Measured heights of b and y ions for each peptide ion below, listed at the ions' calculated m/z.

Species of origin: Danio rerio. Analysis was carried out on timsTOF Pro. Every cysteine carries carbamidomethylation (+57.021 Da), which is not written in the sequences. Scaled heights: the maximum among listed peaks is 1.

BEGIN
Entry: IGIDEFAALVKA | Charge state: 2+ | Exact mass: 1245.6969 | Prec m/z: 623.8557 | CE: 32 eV
m/z (Th)	Rel. Int.	ion
399.224	1.000	b4
430.302	0.639	y4
572.377	0.377	y6
719.445	0.394	y7
746.372	0.688	b7
817.409	0.606	b8
848.488	0.475	y8
963.515	0.590	y9
1076.599	0.738	y10
1133.620	0.328	y11
END

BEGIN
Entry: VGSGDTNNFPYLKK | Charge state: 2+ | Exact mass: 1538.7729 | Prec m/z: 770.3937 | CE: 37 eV
m/z (Th)	Rel. Int.	ion
275.208	0.324	y2
388.292	0.268	y3
416.178	0.380	b5
517.225	0.310	b6
551.355	0.451	y4
631.268	0.169	b7
648.408	0.380	y5
745.311	1.000	b8
795.476	0.141	y6
892.380	0.338	b9
909.519	0.155	y7
1023.562	0.253	y8
1265.580	0.451	b12
1296.658	0.380	y11
END

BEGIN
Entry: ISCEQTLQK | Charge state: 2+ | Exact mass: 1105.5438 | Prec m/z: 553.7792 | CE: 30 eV
m/z (Th)	Rel. Int.	ion
201.123	0.125	b2
388.255	1.000	y3
489.303	0.550	y4
617.362	0.450	y5
618.255	0.337	b5
719.303	0.150	b6
746.404	0.625	y6
906.435	0.112	y7
993.467	0.638	y8
END

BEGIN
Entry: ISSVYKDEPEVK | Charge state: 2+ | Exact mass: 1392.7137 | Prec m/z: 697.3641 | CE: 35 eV
m/z (Th)	Rel. Int.	ion
246.181	0.340	y2
288.155	0.245	b3
375.224	0.264	y3
387.224	0.302	b4
472.277	0.255	y4
550.287	0.236	b5
601.319	0.509	y5
678.382	0.462	b6
716.346	0.727	y6
793.409	1.000	b7
844.441	0.415	y7
922.452	0.358	b8
1007.504	0.179	y8
1106.573	0.085	y9
1148.547	0.085	b10
1193.605	0.113	y10
1247.615	0.198	b11
1280.637	0.085	y11
END

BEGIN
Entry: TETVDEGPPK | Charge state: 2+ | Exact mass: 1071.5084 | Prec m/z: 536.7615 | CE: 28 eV
m/z (Th)	Rel. Int.	ion
231.098	0.095	b2
244.166	0.432	y2
332.145	0.105	b3
341.218	0.242	y3
398.240	0.221	y4
527.282	0.211	y5
642.309	0.463	y6
675.283	0.137	b6
732.305	0.095	b7
741.378	0.631	y7
842.425	1.000	y8
971.468	0.326	y9
END

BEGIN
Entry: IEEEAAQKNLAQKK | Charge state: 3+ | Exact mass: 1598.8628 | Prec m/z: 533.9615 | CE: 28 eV
m/z (Th)	Rel. Int.	ion
243.134	0.436	b2
275.208	0.581	y2
294.197	0.607	y5^2
372.177	0.222	b3
403.266	0.513	y3
415.266	0.342	y7^2
450.227	0.410	b8^2
474.303	0.385	y4
479.296	0.453	y8^2
501.219	0.436	b4
507.249	0.214	b9^2
514.814	0.530	y9^2
550.333	1.000	y10^2
587.388	0.308	y5
614.854	0.359	y11^2
643.293	0.265	b6
679.375	0.837	y12^2
701.430	0.530	y6
727.386	0.521	b13^2
743.897	0.761	y13^2
771.352	0.316	b7
829.525	0.436	y7
957.584	0.273	y8
1028.621	0.282	y9
1099.658	0.316	y10
END

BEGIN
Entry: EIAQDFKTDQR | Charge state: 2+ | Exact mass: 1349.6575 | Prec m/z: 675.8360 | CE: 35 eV
m/z (Th)	Rel. Int.	ion
243.134	0.021	b2
303.178	1.000	y2
314.171	0.098	b3
418.204	0.292	y3
442.230	0.165	b4
519.252	0.480	y4
557.257	0.096	b5
647.347	0.311	y5
704.325	0.021	b6
794.416	0.121	y6
832.420	0.090	b7
909.442	0.111	y7
1037.501	0.069	y8
1048.495	0.092	b9
1108.538	0.025	y9
END

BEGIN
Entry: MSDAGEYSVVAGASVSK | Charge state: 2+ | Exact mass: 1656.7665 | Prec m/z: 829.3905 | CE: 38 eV
m/z (Th)	Rel. Int.	ion
219.080	0.110	b2
234.145	0.417	y2
333.213	0.423	y3
334.107	0.749	b3
405.144	1.000	b4
420.245	0.699	y4
462.165	0.325	b5
491.282	0.239	y5
548.304	0.730	y6
591.208	0.908	b6
619.341	0.681	y7
718.409	0.969	y8
754.271	0.245	b7
817.478	0.282	y9
841.303	0.135	b8
904.510	0.558	y10
940.372	0.153	b9
1039.440	0.141	b10
1067.573	0.466	y11
1110.477	0.135	b11
1196.616	0.061	y12
1253.637	0.282	y13
1324.674	0.055	y14
END

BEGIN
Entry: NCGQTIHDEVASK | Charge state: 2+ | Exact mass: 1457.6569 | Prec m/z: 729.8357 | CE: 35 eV
m/z (Th)	Rel. Int.	ion
275.081	0.303	b2
332.102	0.328	b3
404.250	1.000	y4
460.161	0.410	b4
533.293	0.394	y5
561.209	0.188	b5
648.320	0.148	y6
674.293	0.098	b6
785.379	0.188	y7
811.352	0.180	b7
898.463	0.320	y8
999.511	0.353	y9
1055.421	0.213	b9
1154.490	0.074	b10
1184.591	0.279	y11
1225.527	0.074	b11
END

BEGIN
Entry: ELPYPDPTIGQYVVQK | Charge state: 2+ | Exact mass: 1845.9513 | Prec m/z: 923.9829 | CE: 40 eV
m/z (Th)	Rel. Int.	ion
243.134	0.658	b2
275.171	0.481	y2
340.187	0.506	b3
374.240	1.000	y3
473.308	0.646	y4
503.250	0.709	b4
600.303	0.152	b5
636.372	0.607	y5
715.330	0.620	b6
764.430	0.127	y6
821.452	0.506	y7
934.536	0.240	y8
1026.514	0.127	b9
1132.636	0.456	y10
1247.663	0.253	y11
1344.716	0.291	y12
END

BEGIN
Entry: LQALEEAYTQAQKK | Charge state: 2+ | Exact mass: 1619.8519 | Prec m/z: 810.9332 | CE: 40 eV
m/z (Th)	Rel. Int.	ion
242.150	0.263	b2
275.208	0.168	y2
313.187	1.000	b3
403.266	0.156	y3
426.271	0.132	b4
474.303	0.156	y4
555.314	0.258	b5
602.362	0.174	y5
684.356	0.120	b6
703.410	0.353	y6
755.393	0.156	b7
866.473	0.180	y7
918.457	0.240	b8
937.510	0.054	y8
1019.504	0.329	b9
1066.553	0.335	y9
1147.563	0.138	b10
1195.595	0.198	y10
1218.600	0.060	b11
1308.679	0.132	y11
1379.717	0.066	y12
END

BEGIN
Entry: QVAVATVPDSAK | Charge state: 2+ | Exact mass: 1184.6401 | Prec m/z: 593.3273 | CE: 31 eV
m/z (Th)	Rel. Int.	ion
228.134	0.214	b2
299.171	0.863	b3
305.182	0.069	y3
398.240	0.344	b4
420.209	0.321	y4
469.277	0.420	b5
517.262	1.000	y5
570.325	0.534	b6
616.330	0.481	y6
717.378	0.374	y7
788.415	0.542	y8
887.483	0.374	y9
958.520	0.153	y10
1057.589	0.099	y11
END

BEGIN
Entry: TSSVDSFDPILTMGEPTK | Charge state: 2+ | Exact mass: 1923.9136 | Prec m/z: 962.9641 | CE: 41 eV
m/z (Th)	Rel. Int.	ion
248.160	1.000	y2
345.213	0.661	y3
375.187	0.203	b4
490.214	0.381	b5
531.277	0.415	y5
577.246	0.102	b6
662.318	0.339	y6
724.315	0.212	b7
763.365	0.559	y7
839.342	0.169	b8
876.450	0.186	y8
989.534	0.076	y9
1348.682	0.085	y12
END